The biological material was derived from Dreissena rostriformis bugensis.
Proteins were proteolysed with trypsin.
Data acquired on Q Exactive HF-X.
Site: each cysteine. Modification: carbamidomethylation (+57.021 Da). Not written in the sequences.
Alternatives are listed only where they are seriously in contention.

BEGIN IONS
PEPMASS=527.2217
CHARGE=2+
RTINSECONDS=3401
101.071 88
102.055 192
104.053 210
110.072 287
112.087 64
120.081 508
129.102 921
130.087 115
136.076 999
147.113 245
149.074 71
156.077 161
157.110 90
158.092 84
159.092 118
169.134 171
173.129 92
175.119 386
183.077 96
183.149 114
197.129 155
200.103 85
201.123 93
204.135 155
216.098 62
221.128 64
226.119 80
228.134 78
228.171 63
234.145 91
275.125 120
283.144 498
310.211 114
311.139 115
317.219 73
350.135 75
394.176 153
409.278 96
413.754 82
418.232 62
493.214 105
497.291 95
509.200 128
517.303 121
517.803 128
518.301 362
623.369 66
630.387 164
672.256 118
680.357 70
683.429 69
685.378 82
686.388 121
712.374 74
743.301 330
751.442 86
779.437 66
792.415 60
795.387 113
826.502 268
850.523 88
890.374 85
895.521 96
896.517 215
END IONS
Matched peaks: {"120.081": "imm(F)", "129.102": "y1-H2O", "130.087": "y1-NH3", "136.076": "imm(Y)", "147.113": "y1", "234.145": "y2", "283.144": "a2", "311.139": "b2", "350.135": "int AYD", "394.176": "y3", "509.200": "y4", "672.256": "y5", "743.301": "y6", "890.374": "y7"}
Call: YFAYDCSK [confident]
PTMs: only the fixed ones
Elemental formula: C48H64N10O15S
Share of listed intensity explained: 42%
Protein match: Laminin subunit beta-1 (DPMN_004230, A0A9D4RVI1)
Protein positions: 198-205
Observed mass: 1052.429 Da
Order not fixed by the main ion series: none